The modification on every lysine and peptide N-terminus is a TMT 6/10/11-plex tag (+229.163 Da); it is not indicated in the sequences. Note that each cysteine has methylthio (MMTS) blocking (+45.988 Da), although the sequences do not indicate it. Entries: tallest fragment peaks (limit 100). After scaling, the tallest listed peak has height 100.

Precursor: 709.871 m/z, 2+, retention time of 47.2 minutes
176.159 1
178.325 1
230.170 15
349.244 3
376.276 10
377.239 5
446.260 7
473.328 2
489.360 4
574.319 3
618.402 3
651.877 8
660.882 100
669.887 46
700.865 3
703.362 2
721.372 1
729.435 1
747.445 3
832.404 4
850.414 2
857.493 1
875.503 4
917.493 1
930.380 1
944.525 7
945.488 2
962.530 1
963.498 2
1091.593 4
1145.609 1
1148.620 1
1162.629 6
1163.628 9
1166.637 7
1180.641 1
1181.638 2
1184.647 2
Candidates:
#1 FS(+79.97)QEEIK	near certain, 98%
PTMs: phosphorylation on S2 | Chemical formula: C55[13C]8H102N11[15N]2O21P | Theoretical neutral mass: 1417.7260 Da | Backbone bonds with an ion: 6 of 6 | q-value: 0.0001 | Precursor neutral mass: 1417.727 Da
Ions assigned: 230.17 = whole tag, 349.24 = a1, 376.28 = y1, 377.24 = b1, 446.26 = b2-H3PO4, 489.36 = y2, 574.32 = b3-H3PO4, 618.40 = y3, 660.88 = prec-H3PO4 2+, 700.87 = prec-H2O 2+, 703.36 = b4-H3PO4, 729.44 = y4-H2O, 747.45 = y4, 832.40 = b5-H3PO4, 857.49 = y5-H2O, 875.50 = y5, 930.38 = b5, 944.53 = y6-H3PO4, 945.49 = b6-H3PO4

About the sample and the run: organism=Mus musculus. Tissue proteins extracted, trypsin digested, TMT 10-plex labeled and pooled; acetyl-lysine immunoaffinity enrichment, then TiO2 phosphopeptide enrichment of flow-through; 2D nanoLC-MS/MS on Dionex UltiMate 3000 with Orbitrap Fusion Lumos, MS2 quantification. Conditions of this sample: strain: C57BL/6J; material: quadriceps muscle; extract: TiO2 phosphopeptide enrichment (acetyl-lysine flow-through); sex: male; mixed groups: young, aged, aged + Corylin, pooled reference. Proteins were subjected to digestion with trypsin. The mass spectrometer used for acquisition was Orbitrap Fusion Lumos.